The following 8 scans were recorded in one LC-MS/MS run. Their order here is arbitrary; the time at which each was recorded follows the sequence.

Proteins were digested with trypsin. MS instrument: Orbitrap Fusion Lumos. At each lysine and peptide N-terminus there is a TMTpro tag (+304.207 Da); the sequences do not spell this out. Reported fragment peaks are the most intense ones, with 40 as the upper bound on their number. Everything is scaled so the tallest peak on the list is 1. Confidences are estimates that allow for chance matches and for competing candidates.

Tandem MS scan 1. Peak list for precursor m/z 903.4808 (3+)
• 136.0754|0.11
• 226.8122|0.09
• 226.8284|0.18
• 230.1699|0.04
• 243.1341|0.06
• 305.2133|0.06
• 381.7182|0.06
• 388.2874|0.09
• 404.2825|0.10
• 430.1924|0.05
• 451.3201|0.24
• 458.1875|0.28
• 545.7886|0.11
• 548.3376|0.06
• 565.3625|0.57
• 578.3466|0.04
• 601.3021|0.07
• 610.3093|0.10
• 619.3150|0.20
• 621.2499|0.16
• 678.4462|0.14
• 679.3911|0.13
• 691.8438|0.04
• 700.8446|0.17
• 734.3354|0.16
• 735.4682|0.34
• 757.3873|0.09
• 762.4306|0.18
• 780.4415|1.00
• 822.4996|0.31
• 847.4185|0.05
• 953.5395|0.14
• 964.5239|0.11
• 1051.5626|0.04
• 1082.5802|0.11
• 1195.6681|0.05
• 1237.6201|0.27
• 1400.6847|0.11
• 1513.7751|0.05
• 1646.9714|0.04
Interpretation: VSSTTPSSGEYLLEMSGINK
Confidence: 99%
Identified fragments: 451.3201 y1, 565.3625 y2, 678.4462 y3, 735.4682 y4, 822.4996 y5, 953.5395 y6, 1082.5802 y7, 1195.6681 y8, 404.2825 b1, 578.3466 b3, 679.3911 b4, 780.4415 b5, 964.5239 b7, 1051.5626 b8, 1237.6201 b10, 1400.6847 b11, 1513.7751 b12, 548.3376 y2-NH3, 762.4306 b5-H2O, 243.1341 internal LE, 458.1875 internal PSSGE, 621.2499 internal PSSGEY, 136.0754 imm. Y, 305.2133 tag ion
RT: 81.7 min

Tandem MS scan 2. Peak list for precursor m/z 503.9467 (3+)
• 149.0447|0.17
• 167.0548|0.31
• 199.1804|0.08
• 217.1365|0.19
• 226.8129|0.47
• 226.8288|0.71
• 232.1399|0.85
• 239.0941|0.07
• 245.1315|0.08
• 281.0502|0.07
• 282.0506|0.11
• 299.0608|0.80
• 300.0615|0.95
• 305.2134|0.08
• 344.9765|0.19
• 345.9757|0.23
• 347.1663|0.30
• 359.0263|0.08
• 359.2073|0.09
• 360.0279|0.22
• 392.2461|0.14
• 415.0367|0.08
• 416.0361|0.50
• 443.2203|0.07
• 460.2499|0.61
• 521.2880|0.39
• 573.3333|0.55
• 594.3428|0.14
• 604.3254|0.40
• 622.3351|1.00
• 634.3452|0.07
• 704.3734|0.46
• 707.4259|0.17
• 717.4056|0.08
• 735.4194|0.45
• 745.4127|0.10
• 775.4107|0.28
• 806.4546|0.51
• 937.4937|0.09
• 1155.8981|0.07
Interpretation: SETLAMIIDGR
Confidence: 99%
Identified fragments: 232.1399 y2, 347.1663 y3, 460.2499 y4, 573.3333 y5, 704.3734 y6, 775.4107 y7, 392.2461 b1, 521.2880 b2, 622.3351 b3, 735.4194 b4, 806.4546 b5, 937.4937 b6, 443.2203 y4-NH3, 604.3254 b3-H2O, 717.4056 b4-H2O, 594.3428 a3, 707.4259 a4, 217.1365 internal MI-CO, 245.1315 internal MI, 305.2134 tag ion
RT: 80.3 min

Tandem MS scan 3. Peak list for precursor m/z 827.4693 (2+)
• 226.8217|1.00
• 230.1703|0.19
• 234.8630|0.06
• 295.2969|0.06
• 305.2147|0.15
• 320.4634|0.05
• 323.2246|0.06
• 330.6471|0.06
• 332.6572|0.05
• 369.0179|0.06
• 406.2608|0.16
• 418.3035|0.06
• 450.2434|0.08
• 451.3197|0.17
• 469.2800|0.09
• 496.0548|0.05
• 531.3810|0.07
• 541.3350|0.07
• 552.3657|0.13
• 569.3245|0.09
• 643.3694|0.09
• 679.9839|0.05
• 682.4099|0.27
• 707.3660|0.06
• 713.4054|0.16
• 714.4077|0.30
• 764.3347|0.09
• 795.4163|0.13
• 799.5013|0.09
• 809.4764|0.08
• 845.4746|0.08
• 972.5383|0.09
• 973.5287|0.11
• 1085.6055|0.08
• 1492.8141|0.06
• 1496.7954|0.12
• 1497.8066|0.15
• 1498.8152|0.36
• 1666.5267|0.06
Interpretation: TYLYQETK
Confidence: 99%
Identified fragments: 451.3197 y1, 552.3657 y2, 809.4764 y4, 972.5383 y5, 1085.6055 y6, 406.2608 b1, 569.3245 b2, 682.4099 b3, 845.4746 b4, 973.5287 b5, 541.3350 a2, 305.2147 tag ion
RT: 57.1 min

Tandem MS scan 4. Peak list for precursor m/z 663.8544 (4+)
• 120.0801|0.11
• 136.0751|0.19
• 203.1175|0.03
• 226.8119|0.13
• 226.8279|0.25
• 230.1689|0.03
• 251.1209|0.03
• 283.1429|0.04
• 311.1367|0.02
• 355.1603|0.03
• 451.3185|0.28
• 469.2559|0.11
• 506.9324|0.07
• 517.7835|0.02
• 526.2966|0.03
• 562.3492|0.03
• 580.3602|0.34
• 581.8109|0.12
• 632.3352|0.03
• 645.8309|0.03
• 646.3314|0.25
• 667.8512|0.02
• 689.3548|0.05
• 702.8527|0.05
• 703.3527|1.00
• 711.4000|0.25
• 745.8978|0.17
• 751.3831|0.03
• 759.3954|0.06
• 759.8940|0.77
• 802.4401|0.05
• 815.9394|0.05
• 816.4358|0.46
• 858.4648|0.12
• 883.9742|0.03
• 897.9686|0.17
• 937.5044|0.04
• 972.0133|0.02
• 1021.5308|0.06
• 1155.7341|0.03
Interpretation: RYPSEPQENLLYFMEK
Confidence: 99%
Identified fragments: 451.3185 y1, 580.3602 y2, 711.4000 y3, 858.4648 y4, 1021.5308 y5, 745.8978 y9(2+), 937.5044 b5, 469.2559 b5(2+), 517.7835 b6(2+), 581.8109 b7(2+), 646.3314 b8(2+), 703.3527 b9(2+), 759.8940 b10(2+), 816.4358 b11(2+), 897.9686 b12(2+), 562.3492 y2-H2O, 751.3831 b10-NH3(2+), 283.1429 internal YF-CO, 311.1367 internal YF, 355.1603 internal EPQ, 120.0801 imm. F, 136.0751 imm. Y
RT: 83.6 min

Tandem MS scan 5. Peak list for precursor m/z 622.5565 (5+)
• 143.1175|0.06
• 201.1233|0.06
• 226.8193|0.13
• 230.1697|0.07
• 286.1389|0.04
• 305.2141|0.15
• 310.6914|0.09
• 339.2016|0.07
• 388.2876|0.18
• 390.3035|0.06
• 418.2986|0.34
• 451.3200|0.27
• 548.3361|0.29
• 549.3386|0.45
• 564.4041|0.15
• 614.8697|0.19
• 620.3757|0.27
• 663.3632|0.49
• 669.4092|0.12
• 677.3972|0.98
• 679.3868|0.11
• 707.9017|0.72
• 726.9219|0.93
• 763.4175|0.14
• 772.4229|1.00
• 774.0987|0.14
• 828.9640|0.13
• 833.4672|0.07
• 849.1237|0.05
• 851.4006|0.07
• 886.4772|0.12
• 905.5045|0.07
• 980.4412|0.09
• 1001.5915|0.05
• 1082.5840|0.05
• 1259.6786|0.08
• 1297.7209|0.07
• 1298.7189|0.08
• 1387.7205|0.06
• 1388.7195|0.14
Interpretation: IMAGIDKDIEGEARPQPDIK
Confidence: 99%
Identified fragments: 451.3200 y1, 564.4041 y2, 1001.5915 y6, 614.8697 y8(2+), 679.3868 y9(2+), 707.9017 y10(2+), 772.4229 y11(2+), 828.9640 y12(2+), 886.4772 y13(2+), 418.2986 b1, 549.3386 b2, 620.3757 b3, 677.3972 b4, 905.5045 b6, 669.4092 b7(2+), 726.9219 b8(2+), 849.1237 b18(3+), 763.4175 y11-H2O(2+), 390.3035 a1, 286.1389 internal GID, 548.3361 internal DK, 663.3632 internal DKD, 305.2141 tag ion
RT: 72.5 min

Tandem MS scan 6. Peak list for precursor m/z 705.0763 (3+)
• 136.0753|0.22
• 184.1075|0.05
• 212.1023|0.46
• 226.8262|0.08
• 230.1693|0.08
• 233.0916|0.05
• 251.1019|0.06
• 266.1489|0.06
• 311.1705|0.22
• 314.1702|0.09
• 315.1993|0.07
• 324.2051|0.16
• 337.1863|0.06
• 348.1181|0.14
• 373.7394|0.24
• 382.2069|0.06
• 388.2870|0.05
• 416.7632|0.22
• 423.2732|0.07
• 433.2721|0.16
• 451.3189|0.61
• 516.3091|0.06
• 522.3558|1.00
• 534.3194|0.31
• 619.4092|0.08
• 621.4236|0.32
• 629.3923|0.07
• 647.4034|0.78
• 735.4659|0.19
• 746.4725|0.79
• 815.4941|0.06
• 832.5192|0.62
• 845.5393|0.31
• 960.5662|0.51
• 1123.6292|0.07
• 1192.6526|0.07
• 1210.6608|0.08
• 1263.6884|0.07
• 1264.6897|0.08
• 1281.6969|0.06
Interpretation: QTIVVDYSAPNVAK
Confidence: 99%
Identified fragments: 451.3189 y1, 522.3558 y2, 621.4236 y3, 735.4659 y4, 832.5192 y5, 416.7632 y5(2+), 433.2721 b1, 534.3194 b2, 647.4034 b3, 746.4725 b4, 845.5393 b5, 960.5662 b6, 1123.6292 b7, 1210.6608 b8, 1281.6969 b9, 815.4941 y5-NH3, 516.3091 b2-H2O, 629.3923 b3-H2O, 1192.6526 b8-H2O, 1263.6884 b9-H2O, 619.4092 a3, 184.1075 internal PN-CO, 212.1023 internal PN, 233.0916 internal YS-H2O, 251.1019 internal YS, 311.1705 internal PNV, 314.1702 internal VVD, 382.2069 internal APNV, 136.0753 imm. Y, 1264.6897 b9-H2O+i
RT: 66.0 min

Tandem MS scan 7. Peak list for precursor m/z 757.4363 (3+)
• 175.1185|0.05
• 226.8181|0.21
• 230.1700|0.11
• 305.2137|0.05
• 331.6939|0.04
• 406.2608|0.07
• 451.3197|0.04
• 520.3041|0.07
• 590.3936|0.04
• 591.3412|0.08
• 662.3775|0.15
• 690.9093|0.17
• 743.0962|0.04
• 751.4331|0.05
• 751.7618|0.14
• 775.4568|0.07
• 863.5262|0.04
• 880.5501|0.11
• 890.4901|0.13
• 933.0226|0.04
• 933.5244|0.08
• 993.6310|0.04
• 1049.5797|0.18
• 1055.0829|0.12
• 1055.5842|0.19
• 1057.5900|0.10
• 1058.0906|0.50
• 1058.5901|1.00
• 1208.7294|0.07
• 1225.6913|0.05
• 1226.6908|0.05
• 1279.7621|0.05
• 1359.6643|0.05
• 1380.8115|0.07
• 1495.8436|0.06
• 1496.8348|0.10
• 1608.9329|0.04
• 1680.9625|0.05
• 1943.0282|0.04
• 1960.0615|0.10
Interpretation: TNAALDTANTISSVKR
Confidence: 99%
Identified fragments: 175.1185 y1, 880.5501 y5, 993.6310 y6, 1208.7294 y8, 1279.7621 y9, 1380.8115 y10, 690.9093 y10(2+), 1495.8436 y11, 1608.9329 y12, 933.0226 y15(2+), 406.2608 b1, 520.3041 b2, 591.3412 b3, 662.3775 b4, 775.4568 b5, 890.4901 b6, 590.3936 y2-NH3, 863.5262 y5-NH3, 751.4331 precursor-H2O(3+), 751.7618 precursor-NH3(3+), 305.2137 tag ion, 1496.8348 y11+i
RT: 59.6 min

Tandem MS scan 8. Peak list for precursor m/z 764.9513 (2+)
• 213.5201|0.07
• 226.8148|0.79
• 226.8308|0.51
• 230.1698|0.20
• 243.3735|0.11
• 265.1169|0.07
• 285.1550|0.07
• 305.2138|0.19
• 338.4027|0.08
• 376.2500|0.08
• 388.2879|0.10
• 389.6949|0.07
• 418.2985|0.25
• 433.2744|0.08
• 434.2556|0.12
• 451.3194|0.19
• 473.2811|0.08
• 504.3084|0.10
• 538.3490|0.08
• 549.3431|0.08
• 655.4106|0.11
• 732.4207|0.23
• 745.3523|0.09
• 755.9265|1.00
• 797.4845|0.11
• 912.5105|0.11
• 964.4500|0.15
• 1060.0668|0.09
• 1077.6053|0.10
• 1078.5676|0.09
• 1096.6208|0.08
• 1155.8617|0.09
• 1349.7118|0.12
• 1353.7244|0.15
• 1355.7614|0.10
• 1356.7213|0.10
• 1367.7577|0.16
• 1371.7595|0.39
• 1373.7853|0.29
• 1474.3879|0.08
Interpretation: QALDAAGFK
Confidence: 99%
Identified fragments: 451.3194 y1, 655.4106 y3, 797.4845 y5, 912.5105 y6, 1096.6208 y8, 433.2744 b1, 504.3084 b2, 732.4207 b4, 305.2138 tag ion
RT: 62.4 min